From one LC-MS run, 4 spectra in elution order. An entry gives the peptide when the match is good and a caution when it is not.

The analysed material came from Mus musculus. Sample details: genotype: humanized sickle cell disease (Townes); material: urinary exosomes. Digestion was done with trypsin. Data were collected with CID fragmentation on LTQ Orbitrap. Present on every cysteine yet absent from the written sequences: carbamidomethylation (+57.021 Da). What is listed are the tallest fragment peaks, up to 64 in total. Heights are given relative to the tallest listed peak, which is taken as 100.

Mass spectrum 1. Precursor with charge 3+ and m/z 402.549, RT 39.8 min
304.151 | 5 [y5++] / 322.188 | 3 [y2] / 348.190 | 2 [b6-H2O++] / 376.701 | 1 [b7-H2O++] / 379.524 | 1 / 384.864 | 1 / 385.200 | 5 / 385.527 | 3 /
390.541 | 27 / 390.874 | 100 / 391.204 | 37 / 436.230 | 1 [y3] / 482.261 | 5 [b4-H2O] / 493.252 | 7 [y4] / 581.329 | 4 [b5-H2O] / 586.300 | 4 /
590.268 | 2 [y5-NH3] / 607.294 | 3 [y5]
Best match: EKIEVNGNFR, strong, 90%

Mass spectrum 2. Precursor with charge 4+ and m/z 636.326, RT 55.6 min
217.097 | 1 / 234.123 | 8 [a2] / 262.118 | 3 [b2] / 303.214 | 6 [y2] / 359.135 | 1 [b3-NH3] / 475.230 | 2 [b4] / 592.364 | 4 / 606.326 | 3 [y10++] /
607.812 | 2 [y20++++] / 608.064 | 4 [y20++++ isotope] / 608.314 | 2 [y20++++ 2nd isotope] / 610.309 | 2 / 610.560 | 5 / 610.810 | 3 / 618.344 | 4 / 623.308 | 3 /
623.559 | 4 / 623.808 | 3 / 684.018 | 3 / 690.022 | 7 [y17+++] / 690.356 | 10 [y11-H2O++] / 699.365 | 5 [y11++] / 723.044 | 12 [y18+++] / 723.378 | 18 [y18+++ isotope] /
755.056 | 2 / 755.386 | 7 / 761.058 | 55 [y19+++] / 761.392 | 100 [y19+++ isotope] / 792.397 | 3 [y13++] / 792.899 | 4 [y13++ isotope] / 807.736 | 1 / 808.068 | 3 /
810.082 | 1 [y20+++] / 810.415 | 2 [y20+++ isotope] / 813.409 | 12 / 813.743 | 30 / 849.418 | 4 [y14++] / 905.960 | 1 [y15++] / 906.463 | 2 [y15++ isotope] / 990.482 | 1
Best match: NFNVEKINGEWYTIMLATDKR, very strong, 99%

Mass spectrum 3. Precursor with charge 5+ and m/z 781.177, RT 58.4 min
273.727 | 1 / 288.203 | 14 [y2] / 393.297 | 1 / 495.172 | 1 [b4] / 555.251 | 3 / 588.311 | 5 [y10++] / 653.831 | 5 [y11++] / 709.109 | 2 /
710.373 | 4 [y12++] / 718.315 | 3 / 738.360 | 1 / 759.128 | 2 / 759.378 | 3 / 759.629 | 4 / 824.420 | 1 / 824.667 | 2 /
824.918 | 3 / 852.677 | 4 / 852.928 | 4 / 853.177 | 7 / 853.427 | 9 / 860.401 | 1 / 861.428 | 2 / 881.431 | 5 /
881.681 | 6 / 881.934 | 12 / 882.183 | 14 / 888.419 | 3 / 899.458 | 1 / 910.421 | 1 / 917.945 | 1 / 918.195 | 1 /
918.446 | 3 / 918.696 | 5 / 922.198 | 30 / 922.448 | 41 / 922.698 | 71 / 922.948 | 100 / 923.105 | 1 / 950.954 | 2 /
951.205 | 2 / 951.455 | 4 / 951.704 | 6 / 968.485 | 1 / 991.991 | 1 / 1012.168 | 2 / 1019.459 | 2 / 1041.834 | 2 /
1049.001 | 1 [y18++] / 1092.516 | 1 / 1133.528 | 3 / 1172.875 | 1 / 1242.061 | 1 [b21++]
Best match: TDYDNFLMAHLINEKDGETFQLMGLYGREPDLR, weak, 60%; something unlisted, weak, 40%

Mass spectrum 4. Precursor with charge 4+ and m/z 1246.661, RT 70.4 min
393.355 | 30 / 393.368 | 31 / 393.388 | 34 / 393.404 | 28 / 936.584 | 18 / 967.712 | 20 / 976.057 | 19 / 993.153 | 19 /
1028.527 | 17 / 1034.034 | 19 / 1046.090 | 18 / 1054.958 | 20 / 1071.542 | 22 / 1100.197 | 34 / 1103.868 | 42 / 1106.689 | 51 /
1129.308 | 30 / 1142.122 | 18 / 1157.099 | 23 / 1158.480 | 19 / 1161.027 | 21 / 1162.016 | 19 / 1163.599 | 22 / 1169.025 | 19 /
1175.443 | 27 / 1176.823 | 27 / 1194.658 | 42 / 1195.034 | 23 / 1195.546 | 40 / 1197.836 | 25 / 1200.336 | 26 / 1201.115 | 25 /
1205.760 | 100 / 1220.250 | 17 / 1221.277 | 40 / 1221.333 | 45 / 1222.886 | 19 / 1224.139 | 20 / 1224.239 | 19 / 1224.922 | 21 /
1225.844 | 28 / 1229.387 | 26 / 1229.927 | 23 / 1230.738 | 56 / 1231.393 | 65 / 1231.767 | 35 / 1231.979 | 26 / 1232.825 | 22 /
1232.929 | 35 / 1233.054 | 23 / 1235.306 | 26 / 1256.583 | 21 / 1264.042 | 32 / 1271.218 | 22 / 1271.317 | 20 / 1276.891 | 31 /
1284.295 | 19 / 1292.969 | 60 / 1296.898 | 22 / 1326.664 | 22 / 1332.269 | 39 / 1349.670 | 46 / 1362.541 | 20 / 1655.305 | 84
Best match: unknown